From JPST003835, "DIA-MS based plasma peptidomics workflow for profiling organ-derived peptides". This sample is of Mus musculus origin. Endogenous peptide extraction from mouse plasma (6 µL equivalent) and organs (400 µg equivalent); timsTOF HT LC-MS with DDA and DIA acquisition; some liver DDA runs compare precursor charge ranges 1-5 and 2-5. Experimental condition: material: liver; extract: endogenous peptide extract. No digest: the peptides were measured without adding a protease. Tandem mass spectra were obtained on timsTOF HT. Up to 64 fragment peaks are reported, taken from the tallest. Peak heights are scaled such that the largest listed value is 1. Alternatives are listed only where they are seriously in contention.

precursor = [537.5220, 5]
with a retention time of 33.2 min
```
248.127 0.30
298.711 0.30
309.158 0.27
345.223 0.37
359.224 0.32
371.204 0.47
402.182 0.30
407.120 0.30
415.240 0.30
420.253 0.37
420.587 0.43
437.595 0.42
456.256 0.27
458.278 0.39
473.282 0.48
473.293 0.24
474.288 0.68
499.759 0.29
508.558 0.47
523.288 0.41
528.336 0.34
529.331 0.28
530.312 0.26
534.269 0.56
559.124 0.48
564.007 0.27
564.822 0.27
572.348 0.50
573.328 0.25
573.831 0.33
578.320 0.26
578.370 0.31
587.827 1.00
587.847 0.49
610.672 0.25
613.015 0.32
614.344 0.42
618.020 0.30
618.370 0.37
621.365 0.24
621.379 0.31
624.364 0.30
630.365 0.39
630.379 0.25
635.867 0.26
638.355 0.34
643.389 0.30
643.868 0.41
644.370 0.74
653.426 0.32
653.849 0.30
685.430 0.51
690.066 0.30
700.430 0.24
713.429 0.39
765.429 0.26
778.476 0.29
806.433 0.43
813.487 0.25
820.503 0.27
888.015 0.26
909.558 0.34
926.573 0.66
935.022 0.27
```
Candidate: RYVDRQKLNLLETKLQLVQGIR (90%)
PTMs: none
Theoretical neutral mass: 2682.5657 Da
Precursor mass error: +2.9 ppm
Explained intensity: 26%
Cleavages seen: 10 of 21
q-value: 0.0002
Protein match: Protein PAT1 homolog 1 (Patl1, Q3TC46)
Position in protein: 749-770
Protein's organism: Mus musculus
What each peak is:
- y3, 345.223
- internal-VDR, 371.204
- y4-NH3, 456.256
- y4, 473.282
- b8^2, 530.312
- b4, 534.269
- y5, 572.348
- b9-H2O^2, 578.320
- y10^2, 578.370
- b15^3, 624.364
- b10^2, 643.868
- y6, 685.430
- y7, 813.487
- y8-NH3, 909.558
- y8, 926.573